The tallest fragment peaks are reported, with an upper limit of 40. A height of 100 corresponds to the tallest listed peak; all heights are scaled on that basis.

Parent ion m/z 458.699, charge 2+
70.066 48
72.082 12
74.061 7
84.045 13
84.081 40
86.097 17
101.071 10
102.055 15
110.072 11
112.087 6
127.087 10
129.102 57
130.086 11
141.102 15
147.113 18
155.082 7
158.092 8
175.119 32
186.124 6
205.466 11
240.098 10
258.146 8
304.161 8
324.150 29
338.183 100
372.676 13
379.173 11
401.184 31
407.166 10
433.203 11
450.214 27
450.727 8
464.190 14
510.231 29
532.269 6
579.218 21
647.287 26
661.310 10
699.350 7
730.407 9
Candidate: DGPHGDYR (confidence 99%)
PTMs: none | Elemental formula: C38H53N13O14 | Calculated monoisotopic mass: 915.3835 Da | Bond coverage: 7 of 7 | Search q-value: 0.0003 | Order not shown by the fragments: none
Ions assigned: 70.066 = imm P; 110.072 = imm H; 112.087 = imm R-NH3; 127.087 = int. GP-CO; 155.082 = int. GP; 158.092 = y1-NH3; 175.119 = y1; 324.150 = y5²⁺; 338.183 = y2; 372.676 = y6²⁺; 379.173 = a4; 401.184 = y7²⁺; 407.166 = b4; 464.190 = b5; 510.231 = y4; 579.218 = b6; 647.287 = y5

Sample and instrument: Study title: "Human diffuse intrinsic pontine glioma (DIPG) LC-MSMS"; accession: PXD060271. Sampled organism(s): Homo sapiens. Proteins were digested with trypsin. Which instrument and fragmentation? Q Exactive HF and HCD.